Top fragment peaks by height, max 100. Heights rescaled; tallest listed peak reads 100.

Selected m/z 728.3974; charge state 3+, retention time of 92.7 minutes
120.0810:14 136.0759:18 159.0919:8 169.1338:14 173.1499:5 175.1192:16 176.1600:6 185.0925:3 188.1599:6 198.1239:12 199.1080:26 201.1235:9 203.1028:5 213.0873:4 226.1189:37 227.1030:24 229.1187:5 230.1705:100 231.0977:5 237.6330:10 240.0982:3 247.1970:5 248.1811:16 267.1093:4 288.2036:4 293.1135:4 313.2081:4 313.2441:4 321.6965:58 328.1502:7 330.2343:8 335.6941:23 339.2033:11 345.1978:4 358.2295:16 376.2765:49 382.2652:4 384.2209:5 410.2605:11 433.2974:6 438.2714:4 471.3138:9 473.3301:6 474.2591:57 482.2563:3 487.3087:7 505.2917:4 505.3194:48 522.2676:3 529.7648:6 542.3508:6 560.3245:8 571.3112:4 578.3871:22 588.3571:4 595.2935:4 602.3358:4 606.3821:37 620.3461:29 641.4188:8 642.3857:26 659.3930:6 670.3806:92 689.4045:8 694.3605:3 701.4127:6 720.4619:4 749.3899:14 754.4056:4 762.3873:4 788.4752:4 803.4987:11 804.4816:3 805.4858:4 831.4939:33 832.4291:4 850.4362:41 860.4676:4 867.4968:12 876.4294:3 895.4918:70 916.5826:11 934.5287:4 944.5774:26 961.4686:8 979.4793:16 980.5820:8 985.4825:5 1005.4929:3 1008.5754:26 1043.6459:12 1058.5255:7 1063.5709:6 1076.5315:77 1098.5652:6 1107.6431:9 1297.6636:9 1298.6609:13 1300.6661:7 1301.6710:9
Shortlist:
- (+229.16)-PM(+15.99)PVPQLVPETEDEK(+229.16) (leaning, 80%)
- (+229.16)-P(+15.99)MPVPQLVPETEDEK(+229.16) (doubtful, 20%)
The doubt is over which residue is modified.
Measured neutral mass: 2182.170 Da
Labelled peaks for the first candidate: tag ion at 230.1705, internal PET at 328.1502, internal PQL at 339.2033, y1 at 376.2765, b2-CH4SO at 410.2605, internal VPQL at 438.2714, b2 at 474.2591, y2-H2O at 487.3087, y2 at 505.3194, y7-H2O²⁺ at 529.7648, b3 at 571.3112, y3-H2O at 602.3358, b4-CH4SO at 606.3821, y3 at 620.3461, a4 at 642.3857, b4 at 670.3806, y4 at 749.3899, b6-CH4SO at 831.4939, y5-H2O at 832.4291, y5 at 850.4362, a6 at 867.4968, b6 at 895.4918, b7-CH4SO at 944.5774, y6-H2O at 961.4686, y6 at 979.4793, a7 at 980.5820, b7 at 1008.5754, b8-CH4SO at 1043.6459, y7-H2O at 1058.5255, y7 at 1076.5315, b8 at 1107.6431

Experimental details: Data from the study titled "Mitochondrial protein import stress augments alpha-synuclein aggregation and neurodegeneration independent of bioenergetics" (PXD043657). In terms of species, the sample is from Mus musculus. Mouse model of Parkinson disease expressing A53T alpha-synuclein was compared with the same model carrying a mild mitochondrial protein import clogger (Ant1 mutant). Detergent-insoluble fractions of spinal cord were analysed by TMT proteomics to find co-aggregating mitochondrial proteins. Experimental condition: material: spinal cord, Triton X-100 insoluble fraction; extract: 0.5% Triton X-100 insoluble fraction. Enzymatic digestion was performed using trypsin. The peptides were measured on Orbitrap Fusion Lumos.